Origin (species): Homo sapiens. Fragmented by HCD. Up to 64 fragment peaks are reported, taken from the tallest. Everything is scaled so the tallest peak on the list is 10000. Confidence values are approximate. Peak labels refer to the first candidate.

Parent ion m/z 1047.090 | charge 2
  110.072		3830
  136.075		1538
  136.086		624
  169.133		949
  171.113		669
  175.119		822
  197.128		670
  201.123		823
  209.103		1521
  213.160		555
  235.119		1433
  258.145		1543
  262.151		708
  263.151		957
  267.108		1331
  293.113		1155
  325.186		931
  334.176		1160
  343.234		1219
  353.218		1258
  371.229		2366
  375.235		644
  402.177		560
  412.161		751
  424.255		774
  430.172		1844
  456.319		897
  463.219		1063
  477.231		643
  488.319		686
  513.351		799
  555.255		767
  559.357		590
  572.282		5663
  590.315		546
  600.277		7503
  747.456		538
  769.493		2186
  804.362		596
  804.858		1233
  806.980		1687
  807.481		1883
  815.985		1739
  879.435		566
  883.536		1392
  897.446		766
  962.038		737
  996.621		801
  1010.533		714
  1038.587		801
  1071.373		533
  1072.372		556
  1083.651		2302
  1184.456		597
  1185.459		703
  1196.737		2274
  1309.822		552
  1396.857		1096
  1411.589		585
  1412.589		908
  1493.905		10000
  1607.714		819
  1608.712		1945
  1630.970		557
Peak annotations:
- 175.12: y1 +R
- 262.15: y2 +S
- 375.24: y3 +I
- 488.32: y4 +L
- 559.36: y5 +A
- 769.49: y7 +PL
- 883.54: y8 +N
- 996.62: y9 +L
- 1083.65: y10 +S
- 1196.74: y11 +L
- 1309.82: y12 +I
- 1396.86: y13 +S
- 1493.91: y14 +P
- 747.46: y14^2+
- 1630.97: y15 +H
- 815.99: y15^2+
- 962.04: y17^2+ +YE
- 171.11: b2 +AV
- 334.18: b3 +Y
- 463.22: b4 +E
- 600.28: b5 +H
- 897.45: b8 +PSI
- 1010.53: b9 +L
- 806.98: y15-H2O^2+
- 879.44: b8-H2O
- 572.28: a5
- 1038.59: precursor-NH3^2+
- 201.12: internal SI
- 235.12: internal HP
- 267.11: internal EH
- 293.11: internal YE
- 325.19: internal LNP
- 412.16: internal YEH-H2O
- 430.17: internal YEH
- 110.07: immonium H
- 136.08: immonium Y
- 807.48: y15-H2O^2+ iso1
Best hit: AVYEHPSILSLNPLALISR (99%)
Modified residues: none
Molecular formula: C96H157N25O27
Monoisotopic mass: 2092.1681 Da
Matched intensity: 72%
Backbone bonds with an ion: 16 of 18
Taxon: Homo sapiens
Observed mass: 2092.165 Da